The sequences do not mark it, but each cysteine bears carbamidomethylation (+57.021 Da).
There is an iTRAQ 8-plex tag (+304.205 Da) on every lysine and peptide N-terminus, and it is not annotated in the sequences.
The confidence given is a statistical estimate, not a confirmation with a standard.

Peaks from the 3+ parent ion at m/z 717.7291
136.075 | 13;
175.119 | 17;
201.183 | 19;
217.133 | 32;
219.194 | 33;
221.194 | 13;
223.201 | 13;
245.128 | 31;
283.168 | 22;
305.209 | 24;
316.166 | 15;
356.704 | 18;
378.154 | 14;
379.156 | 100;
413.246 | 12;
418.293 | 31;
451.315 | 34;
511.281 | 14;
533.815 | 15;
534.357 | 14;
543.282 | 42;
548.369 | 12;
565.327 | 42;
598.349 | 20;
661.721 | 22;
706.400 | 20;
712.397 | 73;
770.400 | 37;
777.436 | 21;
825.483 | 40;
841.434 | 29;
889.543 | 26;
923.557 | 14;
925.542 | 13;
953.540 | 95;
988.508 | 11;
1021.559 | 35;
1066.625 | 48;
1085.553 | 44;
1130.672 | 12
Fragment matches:
451.315	y1 +K
598.349	y2 +M[Oxidation]
770.400	y4 +GD
841.434	y5 +A
988.508	y6 +F
1085.553	y7 +P
543.282	y7²⁺
418.293	b1 +L
565.327	b2 +M[Oxidation]
712.397	b3 +F
825.483	b4 +L
953.540	b5 +Q
1066.625	b6 +L
706.400	y4-CH4SO
777.436	y5-CH4SO
1021.559	y7-CH4SO
511.281	y7-CH4SO²⁺
889.543	b5-CH4SO
925.542	a5
217.133	internal PF-CO
245.128	internal PF
316.166	internal PFA
305.209	tag ion
Candidate peptides:
1. LM[Oxidation]FLQLPFAGDM[Oxidation]K: 99%
Modifications: oxidation on M2 and oxidation on M12
Elemental formula: C85[13C]14H159N21[15N]2O25S2
Theoretical neutral mass: 2150.1729 Da
Mass error: -3.5 ppm
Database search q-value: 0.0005
From protein: Ku domain-containing protein (PTTT1_LOCUS24585, A0A8J9SWQ1)
Position in protein: 486-498
Observed mass: 2150.165 Da

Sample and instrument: The sample derives from Phaeodactylum tricornutum. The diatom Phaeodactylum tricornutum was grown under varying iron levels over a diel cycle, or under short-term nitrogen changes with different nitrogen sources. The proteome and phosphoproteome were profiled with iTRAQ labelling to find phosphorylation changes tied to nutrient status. The sample: material: cells. The digesting enzyme was trypsin. The experiment used LTQ Orbitrap Velos as its mass spectrometer.